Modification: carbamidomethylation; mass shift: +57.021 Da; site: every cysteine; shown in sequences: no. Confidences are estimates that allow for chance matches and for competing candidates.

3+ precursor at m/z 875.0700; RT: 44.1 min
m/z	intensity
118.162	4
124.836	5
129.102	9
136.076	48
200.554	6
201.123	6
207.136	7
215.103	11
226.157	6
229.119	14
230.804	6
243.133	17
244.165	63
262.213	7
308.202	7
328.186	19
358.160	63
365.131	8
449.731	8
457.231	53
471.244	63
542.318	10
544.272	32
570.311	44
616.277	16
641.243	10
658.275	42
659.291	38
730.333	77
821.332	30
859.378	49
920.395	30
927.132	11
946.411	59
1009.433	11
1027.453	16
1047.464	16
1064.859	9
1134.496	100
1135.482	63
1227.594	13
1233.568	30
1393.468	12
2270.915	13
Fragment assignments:
* 129.102 = y1-H2O
* 136.076 = Y immonium
* 201.123 = internal DL-CO
* 215.103 = b2
* 229.119 = internal DL
* 243.133 = internal LE
* 244.165 = y2
* 328.186 = b3
* 358.160 = internal DLE
* 457.231 = b4
* 471.244 = internal DLEL
* 542.318 = a5
* 544.272 = y6
* 570.311 = b5
* 659.291 = y7
* 730.333 = y8
* 859.378 = y9
* 946.411 = y10
* 1027.453 = y20(2+)
* 1047.464 = y11
* 1134.496 = y12
* 1227.594 = b11
* 1233.568 = y13
Plausible peptides:
#1 VDLELPSTENEYVSTSEADGGGEPK, 99%
Calculated monoisotopic mass: 2622.1821 Da
Explained intensity: 73%
Backbone bonds with an ion: 14 of 24
Protein match: WW domain-binding protein 4 (WBP4, O75554)
Species: Homo sapiens
Observed mass: 2622.188 Da

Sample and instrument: Sample source (organism): Homo sapiens. Fragment ions were generated by HCD.